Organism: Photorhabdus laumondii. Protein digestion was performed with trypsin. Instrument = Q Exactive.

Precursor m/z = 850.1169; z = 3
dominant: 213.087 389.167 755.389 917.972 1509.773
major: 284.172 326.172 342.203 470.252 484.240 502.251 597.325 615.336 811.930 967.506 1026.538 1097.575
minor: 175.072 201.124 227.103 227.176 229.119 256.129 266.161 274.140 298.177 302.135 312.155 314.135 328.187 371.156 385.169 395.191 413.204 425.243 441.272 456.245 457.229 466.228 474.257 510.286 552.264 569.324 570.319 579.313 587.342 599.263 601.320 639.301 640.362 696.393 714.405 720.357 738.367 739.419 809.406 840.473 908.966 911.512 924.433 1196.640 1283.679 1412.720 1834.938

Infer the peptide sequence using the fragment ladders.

Charge 3+ and m/z 850.1169 put the neutral mass of the precursor at 2547.329 Da.

y series (read from the C-terminus; start 19.018, water plus a proton):
y2 284.172: +265.154 = a gap (could be H + K, in either order)
y3 470.252: +186.080 = W
y4 569.324: +99.072 = V
y5 640.362: +71.038 = A
y6 739.419: +99.057 = V
y7 840.473: +101.054 = T
y8 911.512: +71.039 = A
y9 1026.538: +115.026 = D
y10 1097.575: +71.037 = A
y11 1196.640: +99.065 = V
y12 1283.679: +87.039 = S
y13 1412.720: +129.041 = E
y14 1509.773: +97.053 = P
y(n) 1834.938: +325.165 = a stretch that the mass alone does not identify
Last y -> MH+ (whole peptide): 713.40 = a stretch that the mass alone does not identify

b series read N-terminus first; origin at a proton (1.007):
b2 175.072: +174.065 = possibly S + S
b3 274.140: +99.068 = V
b4 389.167: +115.027 = D
b5 502.251: +113.084 = L/I
b6 615.336: +113.085 = L/I
b7 714.405: +99.069 = V

Reading, N- to C-terminus: <gap 174.065>VDLLV<gap 325.165>PESVADATVAVW<gap 265.154> (unresolved stretches are given as masses). Any L could be I.

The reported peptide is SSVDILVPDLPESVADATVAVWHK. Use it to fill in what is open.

174.065: SS, 174.064 by calculation
325.165: PDL, 325.164 by calculation
265.154: HK, 265.154 by calculation
Total: 2547.322 Da calculated, 2547.329 Da from the precursor.

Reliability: 0.99
Fragment assignments: 175.072 -> b2+; 201.124 -> internal-TV; 213.087 -> internal-PD; 227.103 -> internal-PE; 227.176 -> internal-IL; 229.119 -> internal-DI; 256.129 -> b3-H2O+; 266.161 -> y2-H2O+; 274.140 -> b3+; 284.172 -> y2+; 302.135 -> internal-SVD; 312.155 -> internal-VPD; 314.135 -> internal-PES; 326.172 -> internal-PDL; 328.187 -> internal-VDI; 342.203 -> internal-DIL; 371.156 -> b4-H2O+; 389.167 -> b4+; 413.204 -> internal-PESV; 425.243 -> internal-LVPD; 441.272 -> internal-VDIL; 470.252 -> y3+; 474.257 -> a5+; 484.240 -> b5-H2O+; 502.251 -> b5+; 552.264 -> internal-PDLPE; 569.324 -> y4+; 570.319 -> y4+ M+1; 587.342 -> a6+; 597.325 -> b6-H2O+; 599.263 -> internal-PESVAD; 615.336 -> b6+; 639.301 -> internal-PDLPES; 640.362 -> y5+; 696.393 -> b7-H2O+; 714.405 -> b7+; 739.419 -> y6+; 755.389 -> y14++; 811.930 -> y15++; 840.473 -> y7+; 908.966 -> y17-H2O++; 911.512 -> y8+; 917.972 -> y17++; 967.506 -> y18++; 1026.538 -> y9+; 1097.575 -> y10+; 1196.640 -> y11+; 1283.679 -> y12+; 1412.720 -> y13+; 1509.773 -> y14+; 1834.938 -> y17+